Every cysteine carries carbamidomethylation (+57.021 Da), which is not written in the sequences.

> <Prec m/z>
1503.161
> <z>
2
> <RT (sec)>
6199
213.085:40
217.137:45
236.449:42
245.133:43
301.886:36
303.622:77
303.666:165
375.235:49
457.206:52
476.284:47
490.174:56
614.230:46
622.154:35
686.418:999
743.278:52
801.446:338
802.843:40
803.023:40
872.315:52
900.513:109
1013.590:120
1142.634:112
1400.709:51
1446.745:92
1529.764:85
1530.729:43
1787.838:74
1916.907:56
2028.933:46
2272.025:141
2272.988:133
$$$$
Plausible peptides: {"MLTESGDPEEEEEEEEELVDPLTTVR": "99%"}
Modified residues: none
Cleavages seen: 13 of 25
Peaks accounted for: 686.418 -> y6+, 801.446 -> y7+, 2272.025 -> y19+, 1013.590 -> y9+, 1142.634 -> y10+, 900.513 -> y8+, 1529.764 -> y13+, 1787.838 -> y15+, 1916.907 -> y16+, 457.206 -> b4-H2O+, 1400.709 -> y12+, 375.235 -> y3+, 476.284 -> y4+, 614.230 -> internal-PEEEE, 2028.933 -> y17-NH3+, 217.137 -> a2+, 245.133 -> b2+, 213.085 -> internal-DP

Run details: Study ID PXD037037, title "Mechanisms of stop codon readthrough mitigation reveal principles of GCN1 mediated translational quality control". Organisms in this study: Caenorhabditis elegans and Homo sapiens. Digested with trypsin. Mass spectrometer: Q Exactive HF. Fragmentation method: HCD.